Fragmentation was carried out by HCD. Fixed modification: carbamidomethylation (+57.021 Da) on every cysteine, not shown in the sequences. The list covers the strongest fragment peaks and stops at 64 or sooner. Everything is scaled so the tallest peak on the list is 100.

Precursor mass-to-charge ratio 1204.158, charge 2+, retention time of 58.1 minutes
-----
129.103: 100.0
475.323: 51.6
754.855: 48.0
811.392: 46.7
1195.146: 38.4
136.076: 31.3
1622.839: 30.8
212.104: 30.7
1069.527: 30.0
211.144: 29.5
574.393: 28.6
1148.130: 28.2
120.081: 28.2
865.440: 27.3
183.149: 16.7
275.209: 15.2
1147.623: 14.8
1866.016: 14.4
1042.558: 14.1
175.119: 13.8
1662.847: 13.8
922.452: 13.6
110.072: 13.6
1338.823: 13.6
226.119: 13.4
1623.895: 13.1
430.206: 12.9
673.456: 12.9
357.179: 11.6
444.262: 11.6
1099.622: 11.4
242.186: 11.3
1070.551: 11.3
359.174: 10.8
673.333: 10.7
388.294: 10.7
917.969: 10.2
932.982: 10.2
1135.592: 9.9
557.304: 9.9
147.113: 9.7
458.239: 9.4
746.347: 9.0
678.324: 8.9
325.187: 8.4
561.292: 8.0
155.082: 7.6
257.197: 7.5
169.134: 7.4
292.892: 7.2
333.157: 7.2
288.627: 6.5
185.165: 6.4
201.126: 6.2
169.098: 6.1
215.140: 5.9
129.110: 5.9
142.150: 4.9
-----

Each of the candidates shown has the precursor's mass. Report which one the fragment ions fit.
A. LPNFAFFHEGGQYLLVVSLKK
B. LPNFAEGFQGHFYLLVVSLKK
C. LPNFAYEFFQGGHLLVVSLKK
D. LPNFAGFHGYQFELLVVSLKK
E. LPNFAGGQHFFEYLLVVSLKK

Answer: E
Count of matched b and y ions: 12 for A, 12 for B, 11 for C, 11 for D and 15 for E.

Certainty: 0.99
Peak assignments: 129.103 = y1-H2O; 475.323 = y4; 754.855 = b13^2; 811.392 = b14^2; 1195.146 = prec-H2O^2; 136.076 = imm. Y; 212.104 = internal-PN; 1069.527 = b10; 211.144 = b2; 574.393 = y5; 1148.130 = y20^2 iso1; 120.081 = imm. F; 183.149 = a2; 275.209 = y2; 1147.623 = y20^2; 922.452 = b9; 110.072 = imm. H; 1338.823 = y11; 673.456 = y6; 242.186 = internal-LK; 359.174 = internal-PNF; 673.333 = b12^2; 388.294 = y3; 147.113 = y1; 746.347 = b13-NH3^2; 325.187 = b3; 257.197 = y2-H2O; 333.157 = internal-NFA